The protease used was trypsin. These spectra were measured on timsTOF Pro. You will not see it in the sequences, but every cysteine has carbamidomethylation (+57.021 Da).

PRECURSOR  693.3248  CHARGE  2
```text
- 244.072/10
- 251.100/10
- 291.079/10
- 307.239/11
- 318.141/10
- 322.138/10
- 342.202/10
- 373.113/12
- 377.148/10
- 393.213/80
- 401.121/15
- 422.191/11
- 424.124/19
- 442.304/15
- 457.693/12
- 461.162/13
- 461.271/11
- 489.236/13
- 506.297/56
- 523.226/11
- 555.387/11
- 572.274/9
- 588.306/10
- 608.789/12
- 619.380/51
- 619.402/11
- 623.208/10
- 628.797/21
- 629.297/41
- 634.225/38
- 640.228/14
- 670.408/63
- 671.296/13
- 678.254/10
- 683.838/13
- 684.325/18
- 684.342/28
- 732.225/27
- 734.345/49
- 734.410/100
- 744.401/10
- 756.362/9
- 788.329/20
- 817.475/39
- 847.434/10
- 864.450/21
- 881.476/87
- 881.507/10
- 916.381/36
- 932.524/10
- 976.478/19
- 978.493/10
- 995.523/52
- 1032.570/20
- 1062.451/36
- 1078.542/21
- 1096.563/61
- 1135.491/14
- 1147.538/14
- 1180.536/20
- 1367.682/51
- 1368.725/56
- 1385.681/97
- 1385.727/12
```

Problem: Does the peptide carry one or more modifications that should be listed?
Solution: Yes, as follows: oxidation on M9.

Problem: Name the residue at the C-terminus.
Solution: Lysine (K)

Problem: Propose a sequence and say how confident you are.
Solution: ECTNFDLIM[Oxidation]VK
Assignment confidence: 99%

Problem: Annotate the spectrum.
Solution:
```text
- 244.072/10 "unknown"
- 251.100/10 "unknown"
- 291.079/10 "unknown"
- 307.239/11 "unknown"
- 318.141/10 "unknown"
- 322.138/10 "unknown"
- 342.202/10 "DLI internal"
- 373.113/12 "b3-H2O"
- 377.148/10 "unknown"
- 393.213/80 "y3"
- 401.121/15 "unknown"
- 422.191/11 "unknown"
- 424.124/19 "unknown"
- 442.304/15 "unknown"
- 457.693/12 "unknown"
- 461.162/13 "unknown"
- 461.271/11 "unknown"
- 489.236/13 "DLIM[Oxidation] internal"
- 506.297/56 "y4"
- 523.226/11 "unknown"
- 555.387/11 "y5-CH4SO"
- 572.274/9 "unknown"
- 588.306/10 "unknown"
- 608.789/12 "unknown"
- 619.380/51 "y5"
- 619.402/11 "unknown"
- 623.208/10 "unknown"
- 628.797/21 "y10++"
- 629.297/41 "unknown"
- 634.225/38 "b5-H2O"
- 640.228/14 "unknown"
- 670.408/63 "y6-CH4SO"
- 671.296/13 "unknown"
- 678.254/10 "unknown"
- 683.838/13 "unknown"
- 684.325/18 "p-H2O++"
- 684.342/28 "unknown"
- 732.225/27 "unknown"
- 734.345/49 "unknown"
- 734.410/100 "y6"
- 744.401/10 "unknown"
- 756.362/9 "unknown"
- 788.329/20 "unknown"
- 817.475/39 "y7-CH4SO"
- 847.434/10 "unknown"
- 864.450/21 "y7-NH3"
- 881.476/87 "y7"
- 881.507/10 "unknown"
- 916.381/36 "unknown"
- 932.524/10 "unknown"
- 976.478/19 "unknown"
- 978.493/10 "y8-NH3"
- 995.523/52 "y8"
- 1032.570/20 "y9-CH4SO"
- 1062.451/36 "unknown"
- 1078.542/21 "y9-H2O"
- 1096.563/61 "y9"
- 1135.491/14 "unknown"
- 1147.538/14 "unknown"
- 1180.536/20 "unknown"
- 1367.682/51 "unknown"
- 1368.725/56 "unknown"
- 1385.681/97 "unknown"
- 1385.727/12 "unknown"
```

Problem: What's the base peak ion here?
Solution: The m/z 734.410 peak is y6, meaning the last 6 residues (DLIMVK), charge 1+.